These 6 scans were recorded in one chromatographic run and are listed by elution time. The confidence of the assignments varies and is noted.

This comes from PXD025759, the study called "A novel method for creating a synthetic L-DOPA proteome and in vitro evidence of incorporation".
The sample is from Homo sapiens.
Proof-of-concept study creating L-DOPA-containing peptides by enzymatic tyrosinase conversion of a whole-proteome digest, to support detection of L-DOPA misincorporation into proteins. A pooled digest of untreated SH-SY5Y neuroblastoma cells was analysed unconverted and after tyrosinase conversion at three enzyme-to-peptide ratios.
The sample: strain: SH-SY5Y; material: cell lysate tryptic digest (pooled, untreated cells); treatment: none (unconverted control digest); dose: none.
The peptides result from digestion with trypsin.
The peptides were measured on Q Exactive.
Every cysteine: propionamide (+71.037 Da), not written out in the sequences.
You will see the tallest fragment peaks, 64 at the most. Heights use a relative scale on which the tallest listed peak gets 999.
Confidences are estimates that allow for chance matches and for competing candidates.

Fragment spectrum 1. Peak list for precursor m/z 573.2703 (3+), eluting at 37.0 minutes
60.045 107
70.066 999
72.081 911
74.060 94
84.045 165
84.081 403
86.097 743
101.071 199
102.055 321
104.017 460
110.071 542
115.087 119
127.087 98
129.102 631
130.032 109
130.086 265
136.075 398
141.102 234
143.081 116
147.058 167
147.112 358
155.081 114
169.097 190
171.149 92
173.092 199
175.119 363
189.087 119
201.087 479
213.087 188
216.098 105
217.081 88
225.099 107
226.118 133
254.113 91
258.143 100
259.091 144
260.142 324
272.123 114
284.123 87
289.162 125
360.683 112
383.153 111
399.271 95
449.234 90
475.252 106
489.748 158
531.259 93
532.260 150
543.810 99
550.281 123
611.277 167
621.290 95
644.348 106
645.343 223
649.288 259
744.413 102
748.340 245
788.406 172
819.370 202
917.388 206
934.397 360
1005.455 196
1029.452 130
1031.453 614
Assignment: CLSHHVADAYTSSQK [very likely]
Fragment matches: 60.045: imm. S, 72.081: imm. V, 74.060: y1²⁺, 84.045: imm. Q-NH3, 84.081: imm. K-NH3, 86.097: imm. L/I, 101.071: imm. Q, 110.071: imm. H, 129.102: y1-H2O, 130.086: y1-NH3, 136.075: imm. Y, 147.058: a1, 147.112: y1, 173.092: y3-NH3²⁺, 258.143: y2-NH3, 260.142: a2, 449.234: y4, 550.281: y5, 621.290: a5, 649.288: b5, 1005.455: b9

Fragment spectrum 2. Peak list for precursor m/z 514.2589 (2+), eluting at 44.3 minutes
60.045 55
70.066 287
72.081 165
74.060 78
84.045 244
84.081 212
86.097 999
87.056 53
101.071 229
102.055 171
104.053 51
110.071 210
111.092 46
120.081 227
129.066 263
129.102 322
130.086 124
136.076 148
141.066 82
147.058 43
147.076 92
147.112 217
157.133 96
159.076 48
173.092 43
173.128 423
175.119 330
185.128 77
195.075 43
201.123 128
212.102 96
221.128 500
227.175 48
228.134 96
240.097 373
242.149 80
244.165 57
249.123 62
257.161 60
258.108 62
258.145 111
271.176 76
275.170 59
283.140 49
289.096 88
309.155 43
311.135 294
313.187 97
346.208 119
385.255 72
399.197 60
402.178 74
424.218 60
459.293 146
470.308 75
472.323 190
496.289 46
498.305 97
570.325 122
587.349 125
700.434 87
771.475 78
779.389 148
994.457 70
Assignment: TFSSTESLR [very likely]
Fragment matches: 60.045: imm. S, 74.060: a1, 84.045: imm. E-H2O, 86.097: imm. L/I, 102.055: imm. E, 120.081: imm. F, 175.119: y1, 221.128: a2, 249.123: b2, 271.176: y2-NH3, 779.389: y7
Apparently also in the isolation window: EQALQLAQK/2 at m/z 514.79, with 147.112: y1, 258.108: b2, 275.170: y2, 346.208: y3, 459.293: y4, 587.349: y5, 700.434: y6, 771.475: y7

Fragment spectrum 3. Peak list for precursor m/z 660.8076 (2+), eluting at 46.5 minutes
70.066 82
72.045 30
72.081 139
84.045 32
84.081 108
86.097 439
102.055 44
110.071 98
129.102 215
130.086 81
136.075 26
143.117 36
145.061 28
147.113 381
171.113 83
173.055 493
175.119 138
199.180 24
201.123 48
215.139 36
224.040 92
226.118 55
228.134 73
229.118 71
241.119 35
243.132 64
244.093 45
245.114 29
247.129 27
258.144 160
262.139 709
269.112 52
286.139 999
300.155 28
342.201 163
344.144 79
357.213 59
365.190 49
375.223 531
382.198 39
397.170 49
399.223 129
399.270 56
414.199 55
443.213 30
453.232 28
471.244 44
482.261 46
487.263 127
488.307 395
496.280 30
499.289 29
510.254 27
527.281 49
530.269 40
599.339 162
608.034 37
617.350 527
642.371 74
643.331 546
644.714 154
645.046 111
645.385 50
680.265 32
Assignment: VEDVVVSDECR [very likely]
Fragment matches: 72.081: imm. V, 84.045: imm. E-H2O, 102.055: imm. E, 175.119: y1, 201.123: a2, 229.118: b2, 344.144: b3, 443.213: b4, 680.265: y5

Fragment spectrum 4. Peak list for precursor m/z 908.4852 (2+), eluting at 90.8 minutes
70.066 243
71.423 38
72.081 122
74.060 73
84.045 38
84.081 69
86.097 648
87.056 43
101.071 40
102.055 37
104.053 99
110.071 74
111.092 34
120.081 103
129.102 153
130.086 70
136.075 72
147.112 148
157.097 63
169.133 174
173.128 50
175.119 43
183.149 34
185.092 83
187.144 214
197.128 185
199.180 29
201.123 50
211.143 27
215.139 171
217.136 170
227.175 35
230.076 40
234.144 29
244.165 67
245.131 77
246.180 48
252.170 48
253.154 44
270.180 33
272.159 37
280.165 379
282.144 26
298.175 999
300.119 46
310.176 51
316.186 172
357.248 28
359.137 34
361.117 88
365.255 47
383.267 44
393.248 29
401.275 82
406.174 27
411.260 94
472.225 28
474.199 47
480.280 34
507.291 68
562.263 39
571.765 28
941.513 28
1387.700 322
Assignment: LTTLPSDFCGLTHLVK [very likely]
Fragment matches: 70.066: imm. P, 72.081: imm. V, 74.060: imm. T, 84.081: imm. K-NH3, 86.097: imm. L/I, 110.071: imm. H, 120.081: imm. F, 129.102: y1-H2O, 130.086: y1-NH3, 147.112: y1, 157.097: internal PS-CO, 183.149: internal LP-CO, 185.092: internal PS, 187.144: a2, 197.128: b2-H2O, 211.143: internal LP, 215.139: b2, 246.180: y2, 272.159: internal GLT, 298.175: b3-H2O, 300.119: internal PSD, 316.186: b3, 411.260: b4-H2O, 941.513: y8, 1387.700: y12

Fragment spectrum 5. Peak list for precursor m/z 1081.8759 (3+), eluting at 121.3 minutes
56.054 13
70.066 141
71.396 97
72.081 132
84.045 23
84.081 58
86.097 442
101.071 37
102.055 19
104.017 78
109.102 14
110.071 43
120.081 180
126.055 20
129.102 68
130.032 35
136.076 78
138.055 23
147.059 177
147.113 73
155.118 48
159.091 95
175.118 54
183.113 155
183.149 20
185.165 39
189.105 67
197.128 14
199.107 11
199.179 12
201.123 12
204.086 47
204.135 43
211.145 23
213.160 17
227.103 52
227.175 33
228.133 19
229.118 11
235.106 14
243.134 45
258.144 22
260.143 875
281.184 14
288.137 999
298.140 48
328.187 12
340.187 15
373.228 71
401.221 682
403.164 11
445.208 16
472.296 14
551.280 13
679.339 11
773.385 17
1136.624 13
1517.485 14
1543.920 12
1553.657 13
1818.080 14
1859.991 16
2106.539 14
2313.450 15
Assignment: CLIVDFSNPEAPLEIHTAMLALDQFQEK [toss-up]
Fragment matches: 70.066: imm. P, 72.081: imm. V, 84.045: imm. E-H2O, 84.081: imm. K-NH3, 86.097: imm. L/I, 101.071: imm. Q, 102.055: imm. E, 110.071: imm. H, 120.081: imm. F, 129.102: y1-H2O, 147.059: a1, 147.113: y1, 183.149: internal PL-CO, 185.165: internal IV-CO, 199.107: internal PE-CO, 199.179: internal LI-CO, 201.123: internal LD-CO, 211.145: internal PL, 213.160: internal IV, 227.103: internal PE, 227.175: internal LI, 229.118: internal LD, 235.106: internal FS, 243.134: internal LE, 258.144: y2-H2O, 260.143: a2, 288.137: b2, 298.140: internal PEA, 328.187: internal IVD, 340.187: internal PLE, 373.228: a3, 401.221: b3, 551.280: y4, 679.339: y5

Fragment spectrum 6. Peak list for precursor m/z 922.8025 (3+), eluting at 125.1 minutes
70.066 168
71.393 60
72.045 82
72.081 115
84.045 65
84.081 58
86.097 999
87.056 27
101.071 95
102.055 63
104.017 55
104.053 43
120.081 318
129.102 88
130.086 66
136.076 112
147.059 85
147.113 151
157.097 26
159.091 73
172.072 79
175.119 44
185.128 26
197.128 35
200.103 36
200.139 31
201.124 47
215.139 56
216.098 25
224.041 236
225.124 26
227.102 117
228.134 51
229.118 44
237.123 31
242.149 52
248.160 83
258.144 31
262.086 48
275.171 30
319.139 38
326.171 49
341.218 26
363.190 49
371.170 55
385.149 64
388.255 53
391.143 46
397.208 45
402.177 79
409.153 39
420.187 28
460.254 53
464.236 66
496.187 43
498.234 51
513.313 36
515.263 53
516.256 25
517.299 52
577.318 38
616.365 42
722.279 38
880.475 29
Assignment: CSFSPEPGFSLAQLNLIWQLTDTK [very likely]
Fragment matches: 70.066: imm. P, 84.045: imm. E-H2O, 84.081: imm. K-NH3, 86.097: imm. L/I, 87.056: imm. N, 101.071: imm. Q, 102.055: imm. E, 120.081: imm. F, 129.102: y1-H2O, 130.086: y1-NH3, 147.059: a1, 147.113: y1, 159.091: imm. W, 185.128: internal LA, 197.128: internal LT-H2O, 200.103: internal AQ, 200.139: internal LN-CO, 201.124: internal SL, 215.139: internal LT, 227.102: internal PE, 228.134: internal LN, 242.149: internal QL, 248.160: y2, 262.086: b2, 341.218: internal LNL, 363.190: y3, 391.143: b3-H2O, 409.153: b3, 464.236: y4, 496.187: b4, 577.318: y5, 722.279: b6